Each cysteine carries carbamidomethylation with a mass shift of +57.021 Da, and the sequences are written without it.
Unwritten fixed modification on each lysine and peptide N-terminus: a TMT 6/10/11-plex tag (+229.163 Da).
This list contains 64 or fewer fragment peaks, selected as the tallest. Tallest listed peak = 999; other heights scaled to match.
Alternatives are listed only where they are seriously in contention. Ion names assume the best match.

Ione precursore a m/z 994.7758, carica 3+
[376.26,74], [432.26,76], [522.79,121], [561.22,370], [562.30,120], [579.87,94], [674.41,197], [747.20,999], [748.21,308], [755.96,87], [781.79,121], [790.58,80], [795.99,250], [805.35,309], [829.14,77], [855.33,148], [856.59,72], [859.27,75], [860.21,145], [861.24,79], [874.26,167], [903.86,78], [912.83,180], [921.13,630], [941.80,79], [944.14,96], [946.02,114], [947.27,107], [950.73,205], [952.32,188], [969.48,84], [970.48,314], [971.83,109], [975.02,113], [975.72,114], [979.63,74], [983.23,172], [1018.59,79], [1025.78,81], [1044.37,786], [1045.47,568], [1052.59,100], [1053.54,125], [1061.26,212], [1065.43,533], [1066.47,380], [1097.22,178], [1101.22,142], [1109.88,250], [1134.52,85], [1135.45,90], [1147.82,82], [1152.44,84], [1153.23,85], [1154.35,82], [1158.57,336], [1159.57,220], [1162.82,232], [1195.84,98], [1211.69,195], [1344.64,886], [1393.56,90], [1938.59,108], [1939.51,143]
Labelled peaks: 561.22 [y4]; 747.20 [y5]; 860.21 [y6]; 947.27 [y7]; 1044.37 [y8]; 522.79 [y8++]; 1158.57 [y9]; 579.87 [y9++]; 674.41 [b4]; 805.35 [b5]; 952.32 [b6]; 1065.43 [b7]; 1152.44 [b8]; 755.96 [b11++]; 912.83 [b13++]; 1938.59 [b14]; 1018.59 [b15++]; 1211.69 [b18++]; 1134.52 [b8-H2O]; 790.58 [b12-H3PO4++]; 903.86 [b13-H2O++]; 921.13 [b14-H3PO4++]; 969.48 [b15-H3PO4++]; 1162.82 [b18-H3PO4++]; 562.30 [y4 isotope]; 748.21 [y5 isotope]; 861.24 [y6 isotope]; 1045.47 [y8 isotope]; 1066.47 [b7 isotope]; 1159.57 [y9 isotope]; 1939.51 [b14 isotope]
Assignment: TEDVMFISDNES(ph)FNPSLWEEQR (probable); alternatively TEDVMFIS(ph)DNESFNPSLWEEQR (unlikely)
Too few site-determining ions to place the modification firmly.
PTMs: phosphorylation on S12 | Chemical formula: C124[13C]4H190N30[15N]O47PS | Error: +2.1 ppm | Share of listed intensity explained: 62% | Protein match: Erbin (ERBIN, Q96RT1) | Protein positions: 433-454 | Taxon: Homo sapiens | Neutral mass: 2981.306 Da | Residues whose order the peaks leave open: T1-V4, D9-E11, S12-F13, E19-R22

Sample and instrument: The sample analysed here came from Homo sapiens. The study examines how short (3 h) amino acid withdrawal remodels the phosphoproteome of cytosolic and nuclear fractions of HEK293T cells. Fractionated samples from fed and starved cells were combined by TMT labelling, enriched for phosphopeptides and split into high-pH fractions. Nuclear/cytosolic fractionation; LysC/trypsin digestion, TMT labelling and pooling, Fe-NTA phosphopeptide enrichment, high-pH reversed-phase fractionation (6 fractions); nanoLC on Accucore150 C18, Orbitrap Fusion Lumos, SPS-MS3 TMT. Sample details: strain: HEK293T; material: cells; extract: phosphopeptide enrichment (Fe-NTA); fraction: 5. Proteins were cut into peptides with trypsin. Acquisition: CID on Orbitrap Fusion Lumos. MS2 resolution: low (0.5 m/z tolerance).